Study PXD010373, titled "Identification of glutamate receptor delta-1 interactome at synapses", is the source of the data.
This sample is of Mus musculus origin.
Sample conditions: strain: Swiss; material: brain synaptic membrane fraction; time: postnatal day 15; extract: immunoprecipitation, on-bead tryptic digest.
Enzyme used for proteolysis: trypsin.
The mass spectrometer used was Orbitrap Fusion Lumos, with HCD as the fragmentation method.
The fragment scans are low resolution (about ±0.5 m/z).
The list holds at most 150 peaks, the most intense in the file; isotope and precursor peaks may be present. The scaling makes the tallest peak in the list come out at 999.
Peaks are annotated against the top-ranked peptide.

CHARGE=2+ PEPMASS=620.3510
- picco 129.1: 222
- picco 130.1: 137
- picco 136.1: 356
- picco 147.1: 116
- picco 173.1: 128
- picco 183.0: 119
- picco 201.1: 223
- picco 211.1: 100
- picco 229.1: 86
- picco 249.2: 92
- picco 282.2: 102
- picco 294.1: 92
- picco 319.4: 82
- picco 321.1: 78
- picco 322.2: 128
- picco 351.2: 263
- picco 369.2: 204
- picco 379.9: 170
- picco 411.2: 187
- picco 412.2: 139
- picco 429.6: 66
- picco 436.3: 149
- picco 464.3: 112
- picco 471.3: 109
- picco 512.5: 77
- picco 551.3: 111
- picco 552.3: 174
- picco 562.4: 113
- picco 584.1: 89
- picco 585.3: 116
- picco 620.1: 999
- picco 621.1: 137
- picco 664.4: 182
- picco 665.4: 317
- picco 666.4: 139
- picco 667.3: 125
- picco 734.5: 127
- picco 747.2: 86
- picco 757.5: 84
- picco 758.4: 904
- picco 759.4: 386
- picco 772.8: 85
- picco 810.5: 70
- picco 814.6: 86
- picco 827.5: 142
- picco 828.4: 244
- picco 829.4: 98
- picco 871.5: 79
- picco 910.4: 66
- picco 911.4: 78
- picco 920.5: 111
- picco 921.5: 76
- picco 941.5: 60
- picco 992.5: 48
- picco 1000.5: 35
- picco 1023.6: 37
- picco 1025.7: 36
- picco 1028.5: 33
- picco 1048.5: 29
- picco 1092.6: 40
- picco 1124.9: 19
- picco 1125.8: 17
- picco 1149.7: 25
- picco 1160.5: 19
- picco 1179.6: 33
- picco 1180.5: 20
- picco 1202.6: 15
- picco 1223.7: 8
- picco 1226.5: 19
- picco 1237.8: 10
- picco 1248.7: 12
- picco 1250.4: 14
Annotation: 147.1 -> y1 +K, 562.4 -> y6, 758.4 -> y8 +PV, 379.9 -> y8 2+, 871.5 -> y9 +I, 436.3 -> y9 2+, 211.1 -> b2 +(pyro)-QV, 282.2 -> b3 +A, 369.2 -> b4 +S, 992.5 -> b11, 129.1 -> y1-H2O, 941.5 -> y10-NH3, 351.2 -> b4-H2O, 464.3 -> b5-H2O, 183.0 -> a2, 759.4 -> y8 iso1
What it could be:
1. (pyro)-QVASIPVLSGGTK [99%]
Mods: cyclisation to pyroglutamate on the N-terminus; Molecular formula: C55H94N14O18; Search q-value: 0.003; Taxon: Mus musculus; Neutral mass: 1238.687 Da; Stretches of unproven order: Q1-V2, P6-V7, L8-G11